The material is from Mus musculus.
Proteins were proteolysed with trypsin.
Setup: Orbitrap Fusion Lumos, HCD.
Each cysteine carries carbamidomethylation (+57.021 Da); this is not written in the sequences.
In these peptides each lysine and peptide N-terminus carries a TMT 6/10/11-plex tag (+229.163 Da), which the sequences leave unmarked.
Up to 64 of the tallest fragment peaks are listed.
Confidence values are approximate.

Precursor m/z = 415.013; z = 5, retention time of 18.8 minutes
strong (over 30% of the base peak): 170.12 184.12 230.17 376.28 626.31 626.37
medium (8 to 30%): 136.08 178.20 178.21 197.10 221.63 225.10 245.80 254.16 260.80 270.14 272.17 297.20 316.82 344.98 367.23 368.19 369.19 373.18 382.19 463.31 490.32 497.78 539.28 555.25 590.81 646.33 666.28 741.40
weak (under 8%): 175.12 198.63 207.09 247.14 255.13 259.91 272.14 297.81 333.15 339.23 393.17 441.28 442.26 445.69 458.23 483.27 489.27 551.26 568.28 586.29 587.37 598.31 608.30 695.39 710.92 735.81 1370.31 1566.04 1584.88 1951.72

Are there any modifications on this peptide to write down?
Yes, the following: deamidation on N3.

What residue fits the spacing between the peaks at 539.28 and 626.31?
A residue mass of 87.03, that of serine (S), matches the observed gap of 87.03.

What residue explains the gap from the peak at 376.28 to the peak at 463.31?
The residue mass of serine (S) is 87.03, which matches the gap of 87.03.

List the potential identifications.
HGN(+0.98)SHQGEPRDYSK
Estimated confidence: confident

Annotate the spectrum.
imm(Y) at 136.08, b1++ at 184.12, SH-CO internal at 197.10, SH-H2O internal at 207.09, SH internal at 225.10, whole tag at 230.17, PR internal at 254.16, b5+++ at 255.13, b3++ at 270.14, RD internal at 272.14, b6+++ at 297.81, b7+++ at 316.82, a1 at 339.23, b1 at 367.23, PRD internal at 369.19, b5-H2O++ at 373.18, y1 at 376.28, b5++ at 382.19, y2 at 463.31, y6-NH3++ at 489.27, y6++ at 497.78, b3 at 539.28, y8++ at 590.81, a4 at 598.31, b4-H2O at 608.30, b4 at 626.31, y3 at 626.37, y9-NH3++ at 646.33, y4 at 741.40